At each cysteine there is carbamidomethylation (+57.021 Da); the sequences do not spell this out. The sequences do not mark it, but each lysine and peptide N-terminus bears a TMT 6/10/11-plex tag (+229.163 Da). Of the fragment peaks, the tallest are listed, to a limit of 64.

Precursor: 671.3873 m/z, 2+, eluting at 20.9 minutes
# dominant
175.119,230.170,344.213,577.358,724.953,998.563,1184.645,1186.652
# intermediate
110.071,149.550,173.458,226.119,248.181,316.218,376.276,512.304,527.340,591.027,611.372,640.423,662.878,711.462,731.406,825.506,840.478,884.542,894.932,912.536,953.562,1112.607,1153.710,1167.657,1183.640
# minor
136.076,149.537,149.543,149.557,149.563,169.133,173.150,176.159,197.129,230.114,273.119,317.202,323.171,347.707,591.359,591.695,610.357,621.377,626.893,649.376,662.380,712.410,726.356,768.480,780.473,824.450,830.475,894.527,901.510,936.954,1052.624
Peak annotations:
mz,ion
175.12,y1 +R
731.41,y6
830.48,y7 +V
901.51,y8 +A
998.56,y9 +P
344.21,b1 +N
512.30,b3 +PA
611.37,b4 +V
840.48,b6 +TQ
953.56,b7 +L
1052.62,b8 +V
1167.66,b9 +D
273.12,y2-NH3
316.22,a1
662.38,precursor-H2O^2
662.88,precursor-NH3^2
230.11,int. TQ
610.36,int. PAVTQL
230.17,intact tag
Proposed peptides:
* NPAVTQLVDR (0.99)
Chemical formula: C55[13C]4H101N16[15N]O18 | Monoisotopic mass: 1340.7615 Da | Bonds covered: 8 of 9 | Source protein: Carboxypeptidase D (CPD, O75976) | Protein positions: 1018-1027

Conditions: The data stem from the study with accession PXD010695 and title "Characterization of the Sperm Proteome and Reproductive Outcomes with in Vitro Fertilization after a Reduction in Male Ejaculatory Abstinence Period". Sample organism: Homo sapiens. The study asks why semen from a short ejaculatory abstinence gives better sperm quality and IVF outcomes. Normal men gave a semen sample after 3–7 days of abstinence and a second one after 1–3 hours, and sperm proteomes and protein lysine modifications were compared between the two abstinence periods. Sample details: material: sperm from semen; clinical group: normal. Digestion: trypsin. MS/MS on Orbitrap Fusion, fragmentation by HCD.